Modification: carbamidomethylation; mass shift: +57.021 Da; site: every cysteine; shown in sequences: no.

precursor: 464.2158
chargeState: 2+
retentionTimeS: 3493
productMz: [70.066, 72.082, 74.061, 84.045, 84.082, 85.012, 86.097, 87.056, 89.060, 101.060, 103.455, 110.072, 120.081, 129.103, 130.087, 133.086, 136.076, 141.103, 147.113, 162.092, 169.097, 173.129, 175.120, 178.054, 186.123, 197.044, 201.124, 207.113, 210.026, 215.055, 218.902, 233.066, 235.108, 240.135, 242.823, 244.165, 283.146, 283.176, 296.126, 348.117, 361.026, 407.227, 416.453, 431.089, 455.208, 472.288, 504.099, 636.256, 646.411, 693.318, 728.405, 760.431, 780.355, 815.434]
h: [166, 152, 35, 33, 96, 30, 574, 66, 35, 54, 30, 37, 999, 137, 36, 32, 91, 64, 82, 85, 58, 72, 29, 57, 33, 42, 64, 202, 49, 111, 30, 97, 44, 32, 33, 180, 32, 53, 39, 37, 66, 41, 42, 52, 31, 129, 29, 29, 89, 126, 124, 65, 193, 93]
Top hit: FSGNDYPK
Reliability: very high
PTMs: none
Theoretical neutral mass: 926.4134 Da
Mass error: +3.9 ppm
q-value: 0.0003
Source protein: U3 small nucleolar RNA-associated protein 8 (UTP8, P53276)
Organism: Saccharomyces cerevisiae
Neutral mass: 926.417 Da
Residues the ladder does not order: G3-D5
Peak labels:
120.081 → imm(F)
207.113 → a2
780.355 → y7
244.165 → y2
70.066 → imm(P)
129.103 → y1-18
693.318 → y6
84.082 → imm(K-17)
136.076 → imm(Y)
147.113 → y1
87.056 → imm(N)
235.108 → b2
407.227 → y3
130.087 → y1-17
455.208 → p-18(2+)

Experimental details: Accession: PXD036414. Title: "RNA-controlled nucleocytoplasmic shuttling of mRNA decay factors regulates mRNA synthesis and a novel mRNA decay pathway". The specimen is from Saccharomyces cerevisiae. Cleaved with trypsin. Instrument and fragmentation method: Q Exactive, HCD.